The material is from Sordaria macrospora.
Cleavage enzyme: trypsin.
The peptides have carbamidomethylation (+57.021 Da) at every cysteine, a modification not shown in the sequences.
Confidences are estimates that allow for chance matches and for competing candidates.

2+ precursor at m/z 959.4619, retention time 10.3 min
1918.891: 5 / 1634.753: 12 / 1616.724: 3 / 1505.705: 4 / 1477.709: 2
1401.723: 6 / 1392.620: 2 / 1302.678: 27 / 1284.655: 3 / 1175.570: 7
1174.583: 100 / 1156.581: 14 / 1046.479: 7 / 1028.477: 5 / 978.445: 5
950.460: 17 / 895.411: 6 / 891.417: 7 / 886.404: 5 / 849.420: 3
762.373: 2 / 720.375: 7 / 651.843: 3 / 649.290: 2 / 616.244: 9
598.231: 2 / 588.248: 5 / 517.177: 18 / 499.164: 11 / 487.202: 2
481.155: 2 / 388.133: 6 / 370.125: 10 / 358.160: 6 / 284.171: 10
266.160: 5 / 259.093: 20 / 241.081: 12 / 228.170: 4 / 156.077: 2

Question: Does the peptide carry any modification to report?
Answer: No, nothing to report.

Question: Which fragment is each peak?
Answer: y2 +HK (284.17), y6 (720.38), y7 +E (849.42), y10 +PVE (1174.58), y11 +K (1302.68), y11^2+ (651.84), b2 +EE (259.09), b3 +E (388.13), b4 +E (517.18), b5 +V (616.24), b12 (1392.62), b13 +L (1505.71), b14 +E (1634.75), b15^2+ +H (886.40), y2-18 (266.16), y10-18 (1156.58), y11-18 (1284.66), b2-18 (241.08), b3-18 (370.13), b4-18 (499.16), b5-18 (598.23), b14-18 (1616.72), a5 (588.25), a13 (1477.71), prec-18^2+ (950.46), int. VK (228.17), int. EEV (358.16), int. EEEV (487.20), int. PVEEGH (649.29)

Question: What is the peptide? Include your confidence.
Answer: EEEEVKPVEEGHLEHK (near certain)

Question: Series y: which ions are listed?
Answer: y2, y6, y7, y10 and y11.

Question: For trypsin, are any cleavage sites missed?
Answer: Zero.

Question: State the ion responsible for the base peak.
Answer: The ion y10 accounts for m/z 1174.583: the last 10 residues (PVEEGHLEHK), charge 1+.

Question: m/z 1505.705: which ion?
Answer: Ion: b13. m/z: 1505.705. Corresponds to the first 13 residues (EEEEVKPVEEGHL), charge 1+.